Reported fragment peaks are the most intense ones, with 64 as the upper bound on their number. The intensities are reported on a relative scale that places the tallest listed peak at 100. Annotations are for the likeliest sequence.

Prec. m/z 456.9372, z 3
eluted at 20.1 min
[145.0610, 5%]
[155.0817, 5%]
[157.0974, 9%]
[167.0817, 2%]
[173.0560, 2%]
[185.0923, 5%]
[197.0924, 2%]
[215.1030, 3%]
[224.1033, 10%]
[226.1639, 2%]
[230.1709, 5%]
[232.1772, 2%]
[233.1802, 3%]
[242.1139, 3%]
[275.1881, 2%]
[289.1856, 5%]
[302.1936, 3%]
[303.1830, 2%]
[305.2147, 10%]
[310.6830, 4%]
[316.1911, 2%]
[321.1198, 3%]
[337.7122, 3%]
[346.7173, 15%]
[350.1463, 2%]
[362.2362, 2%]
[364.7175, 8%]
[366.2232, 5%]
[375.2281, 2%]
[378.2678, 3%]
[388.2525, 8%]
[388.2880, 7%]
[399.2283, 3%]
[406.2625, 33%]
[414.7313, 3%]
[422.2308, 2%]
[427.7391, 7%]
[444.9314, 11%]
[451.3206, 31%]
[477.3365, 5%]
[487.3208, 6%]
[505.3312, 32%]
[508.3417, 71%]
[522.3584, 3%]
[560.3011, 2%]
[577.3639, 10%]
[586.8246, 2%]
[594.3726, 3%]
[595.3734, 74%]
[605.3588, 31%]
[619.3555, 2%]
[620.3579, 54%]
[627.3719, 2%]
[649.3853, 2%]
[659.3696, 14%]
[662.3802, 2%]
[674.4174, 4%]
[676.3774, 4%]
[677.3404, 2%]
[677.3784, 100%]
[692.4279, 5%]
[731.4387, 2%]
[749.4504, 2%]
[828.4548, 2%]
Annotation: b4+ at 677.3784, y3+ at 595.3734, y2+ at 508.3417, b3+ at 620.3579, b1+ at 406.2625, b2+ at 505.3312, y1+ at 451.3206, y4++ at 346.7173, b4-H2O+ at 659.3696, internal GPS-H2O at 224.1033, y3-H2O+ at 577.3639, intact tag at 305.2147, internal PS-CO at 157.0974, b2-H2O+ at 487.3208, internal GP at 155.0817, y5-H2O++ at 366.2232, internal PS at 185.0923, internal SG at 145.0610, y4+ at 692.4279, a2+ at 477.3365, y3-H2O++ at 289.1856, y4-H2O+ at 674.4174, internal VD at 215.1030, internal GPS at 242.1139, a1+ at 378.2678, y4-H2O++ at 337.7122, a4+ at 649.3853, internal PS-H2O at 167.0817, y5+ at 749.4504, y1++ at 226.1639, y5-H2O+ at 731.4387, internal DG at 173.0560, y5++ at 375.2281
Putative IDs:
#1 (tmtpro)-TVDGPSGK(tmtpro)	secure
PTMs: a TMTpro tag on the N-terminus and a TMTpro tag on K8; Elemental formula: C47[13C]14H103N11[15N]4O19; Monoisotopic mass: 1367.7906 Da; Cleavages seen: 7 of 7; Observed mass: 1367.790 Da

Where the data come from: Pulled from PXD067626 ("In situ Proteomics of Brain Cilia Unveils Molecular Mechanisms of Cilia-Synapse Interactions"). Biological source: Mus musculus. Sample details: extract: streptavidin-enriched biotinylated proteins; fraction: fraction 4. Cleaved with trypsin. Peptides were fragmented with HCD.